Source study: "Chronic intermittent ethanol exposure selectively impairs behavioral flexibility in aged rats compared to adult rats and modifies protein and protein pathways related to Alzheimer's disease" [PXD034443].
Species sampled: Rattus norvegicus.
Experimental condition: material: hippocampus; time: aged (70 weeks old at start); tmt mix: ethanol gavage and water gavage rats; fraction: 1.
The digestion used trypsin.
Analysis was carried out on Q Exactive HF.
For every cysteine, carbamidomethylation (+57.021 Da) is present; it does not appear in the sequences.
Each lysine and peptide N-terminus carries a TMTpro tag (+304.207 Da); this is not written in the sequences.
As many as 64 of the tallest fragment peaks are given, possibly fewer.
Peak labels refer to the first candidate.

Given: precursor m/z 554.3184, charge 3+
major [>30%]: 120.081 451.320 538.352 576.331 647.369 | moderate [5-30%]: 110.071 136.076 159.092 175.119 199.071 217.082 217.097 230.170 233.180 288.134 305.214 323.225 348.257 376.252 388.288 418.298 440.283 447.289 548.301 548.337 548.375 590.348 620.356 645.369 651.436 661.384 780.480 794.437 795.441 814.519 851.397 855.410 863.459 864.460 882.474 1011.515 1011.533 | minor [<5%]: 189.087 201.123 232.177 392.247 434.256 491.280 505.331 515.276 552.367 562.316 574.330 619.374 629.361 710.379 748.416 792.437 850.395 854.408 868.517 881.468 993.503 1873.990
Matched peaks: 120.081 Imm-F, 189.087 SE-CO internal, 199.071 SE-H2O internal, 201.123 LS internal, 217.082 SE internal, 305.214 tag ion, 348.257 a1, 376.252 b1, 434.256 y5^2, 447.289 b2, 451.320 y1, 538.352 y2, 548.337 a3, 576.331 b3, 619.374 a4, 629.361 b4-H2O, 647.369 b4, 651.436 y3, 780.480 y4, 794.437 b5, 863.459 b6-H2O, 881.468 b6
Call: AAEAFSELSK
Probability correct: 99%
Formula: C62[13C]14H123N13[15N]4O23
Monoisotopic mass: 1659.9329 Da
Intensity explained: 64%
Bond coverage: 9 of 9
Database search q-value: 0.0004
Species: Rattus norvegicus
Residues whose order the peaks leave open: none